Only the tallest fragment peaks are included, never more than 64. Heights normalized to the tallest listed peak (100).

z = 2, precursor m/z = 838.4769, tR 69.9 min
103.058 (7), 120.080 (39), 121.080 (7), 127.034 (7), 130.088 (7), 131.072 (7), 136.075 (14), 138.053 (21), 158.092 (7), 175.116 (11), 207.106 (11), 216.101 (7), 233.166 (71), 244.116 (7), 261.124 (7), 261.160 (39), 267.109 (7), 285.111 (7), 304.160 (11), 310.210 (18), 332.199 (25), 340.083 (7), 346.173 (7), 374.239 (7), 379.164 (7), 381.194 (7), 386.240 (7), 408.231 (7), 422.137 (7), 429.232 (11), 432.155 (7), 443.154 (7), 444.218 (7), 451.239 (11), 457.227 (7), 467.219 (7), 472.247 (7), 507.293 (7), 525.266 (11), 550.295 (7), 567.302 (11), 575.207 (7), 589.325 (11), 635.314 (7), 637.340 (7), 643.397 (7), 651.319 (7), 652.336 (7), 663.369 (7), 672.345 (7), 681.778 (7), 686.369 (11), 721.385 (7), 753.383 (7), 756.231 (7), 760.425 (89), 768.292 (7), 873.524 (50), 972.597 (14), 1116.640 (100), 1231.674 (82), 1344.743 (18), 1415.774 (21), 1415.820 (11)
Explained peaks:
175.116: y1 +R
304.160: y2 +E
451.239: y3 +F
550.295: y4 +V
663.369: y5 +L
760.425: y6 +P
873.524: y7 +L
972.597: y8 +V
1116.640: y10 +GS
1231.674: y11 +D
1344.743: y12 +L
1415.774: y13 +A
261.160: b2 +FL
332.199: b3 +A
158.092: y1-17
233.166: a2
310.210: internal VLP
120.080: imm F
First choice: FLALDGSVLPLVFER [very high]
Chemical formula: C80H126N18O21; Calculated monoisotopic mass: 1674.9345 Da; Explained intensity: 62%; From protein: Uncharacterized protein (F8388_006799, A0A7J6GV87); Residues: 187-201; Organism: Cannabis sativa; Residues whose order the peaks leave open: F1-L2, G6-S7

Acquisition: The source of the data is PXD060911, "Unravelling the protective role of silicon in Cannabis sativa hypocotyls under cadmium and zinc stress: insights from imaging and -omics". organism=Cannabis sativa. Sample conditions: material: hypocotyl; treatment: cadmium + silicon. The enzyme used for digestion was trypsin. MS2 spectra: CID, acquired on TripleTOF 6600.